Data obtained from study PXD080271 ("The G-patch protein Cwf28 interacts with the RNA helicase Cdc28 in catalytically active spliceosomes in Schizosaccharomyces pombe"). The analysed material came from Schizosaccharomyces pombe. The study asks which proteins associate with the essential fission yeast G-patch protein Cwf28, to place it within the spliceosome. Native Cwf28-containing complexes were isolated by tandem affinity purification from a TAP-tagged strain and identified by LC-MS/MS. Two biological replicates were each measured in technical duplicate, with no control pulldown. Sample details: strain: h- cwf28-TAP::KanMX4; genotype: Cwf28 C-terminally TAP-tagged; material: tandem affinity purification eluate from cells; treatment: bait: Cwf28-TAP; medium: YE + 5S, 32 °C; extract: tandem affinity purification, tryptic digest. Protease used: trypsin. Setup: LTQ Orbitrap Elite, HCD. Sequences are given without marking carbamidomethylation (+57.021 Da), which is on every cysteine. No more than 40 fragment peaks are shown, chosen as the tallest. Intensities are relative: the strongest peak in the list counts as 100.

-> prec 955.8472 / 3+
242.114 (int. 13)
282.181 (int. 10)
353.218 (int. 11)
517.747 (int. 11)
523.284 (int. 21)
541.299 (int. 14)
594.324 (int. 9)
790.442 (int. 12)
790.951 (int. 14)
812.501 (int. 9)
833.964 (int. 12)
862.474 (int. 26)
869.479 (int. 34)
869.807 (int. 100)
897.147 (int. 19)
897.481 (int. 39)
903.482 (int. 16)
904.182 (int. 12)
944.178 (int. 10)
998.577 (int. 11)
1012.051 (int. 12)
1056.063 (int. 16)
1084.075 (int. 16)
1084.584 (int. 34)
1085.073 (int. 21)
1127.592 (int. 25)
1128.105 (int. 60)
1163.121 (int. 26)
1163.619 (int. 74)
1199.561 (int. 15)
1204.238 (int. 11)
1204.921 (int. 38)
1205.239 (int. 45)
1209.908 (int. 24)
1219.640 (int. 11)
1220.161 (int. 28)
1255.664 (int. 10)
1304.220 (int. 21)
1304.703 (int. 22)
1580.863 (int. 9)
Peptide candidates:
  ASTPALASGSIWGSPSVINAWANKPAALK (probable)
Modified residues: none
Calculated mass: 2864.5185 Da
Explained intensity: 30%
Protein match: GYF domain-containing protein mpd2 (mpd2, O36025)
Protein positions: 721-749
Observed mass: 2864.520 Da
Stretches of unproven order: A1-A5, G9-S10, I11-W12, P15-A20, A22-K29
Marked peaks:
- y(8), 812.501
- y(9), 998.577
- y(15)^2, 790.442
- y(16)^2, 833.964
- y(17)^2, 862.474
- y(19)^2, 1012.051
- y(21)^2, 1084.075
- y(22)^2, 1127.592
- y(23)^2, 1163.121
- y(24)^2, 1219.640
- b(6), 541.299
- b(3)-H2O, 242.114
- b(6)-H2O, 523.284
- b(7)-H2O, 594.324
- int(PAL), 282.181
- int(PALA), 353.218
- y(21)^2 iso1, 1084.584